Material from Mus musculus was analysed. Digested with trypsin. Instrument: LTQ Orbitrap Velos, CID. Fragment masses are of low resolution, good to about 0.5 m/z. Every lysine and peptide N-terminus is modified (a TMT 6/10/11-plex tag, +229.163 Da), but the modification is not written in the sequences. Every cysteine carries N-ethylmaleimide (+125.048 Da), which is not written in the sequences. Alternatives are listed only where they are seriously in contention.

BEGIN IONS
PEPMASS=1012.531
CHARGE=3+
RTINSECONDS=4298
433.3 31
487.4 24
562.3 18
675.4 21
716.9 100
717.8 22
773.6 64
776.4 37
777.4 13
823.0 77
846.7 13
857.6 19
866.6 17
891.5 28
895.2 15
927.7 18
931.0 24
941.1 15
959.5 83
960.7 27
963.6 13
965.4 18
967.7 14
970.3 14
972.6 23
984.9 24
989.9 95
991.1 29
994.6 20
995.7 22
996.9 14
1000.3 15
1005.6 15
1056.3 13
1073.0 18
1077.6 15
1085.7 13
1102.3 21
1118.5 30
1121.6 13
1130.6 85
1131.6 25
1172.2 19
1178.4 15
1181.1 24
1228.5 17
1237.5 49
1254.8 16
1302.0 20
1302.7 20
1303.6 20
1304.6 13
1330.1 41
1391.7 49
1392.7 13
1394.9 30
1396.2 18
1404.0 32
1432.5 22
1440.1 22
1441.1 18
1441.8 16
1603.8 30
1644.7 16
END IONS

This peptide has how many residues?
23 residues in total.

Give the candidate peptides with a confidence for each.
{"FPVREDEQSDLVSGELNDTIEGK": "99%"}

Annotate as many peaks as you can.
y2 = 433.3, b6 2+ = 487.4, y3 = 562.3, y4 = 675.4, b10 2+ = 716.9, b11 2+ = 773.6, y5 = 776.4, y5 M+1 = 777.4, b12 2+ = 823.0, b13-H2O 2+ = 857.6, b13 2+ = 866.6, y6 = 891.5, b15 2+ = 959.5, y16 2+ = 967.7, y7 = 1005.6, b17 2+ = 1073.0, y8 = 1118.5, b18-H2O 2+ = 1121.6, b18 2+ = 1130.6, b19-H2O 2+ = 1172.2, b19 2+ = 1181.1, b20-H2O 2+ = 1228.5, b20 2+ = 1237.5, b21 2+ = 1302.0, y10 = 1304.6, y22 2+ = 1330.1, y11 = 1391.7, y11 M+1 = 1392.7, b10 = 1432.5, y13 = 1603.8, b12 = 1644.7

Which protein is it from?
PHD finger protein 3 (Phf3, B2RQG2), residues 287 to 309.

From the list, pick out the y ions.
y2, y3, y4, y5, y6, y7, y8, y10, y11, y13, y16 and y22.

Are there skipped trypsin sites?
It contains 1, located after R4.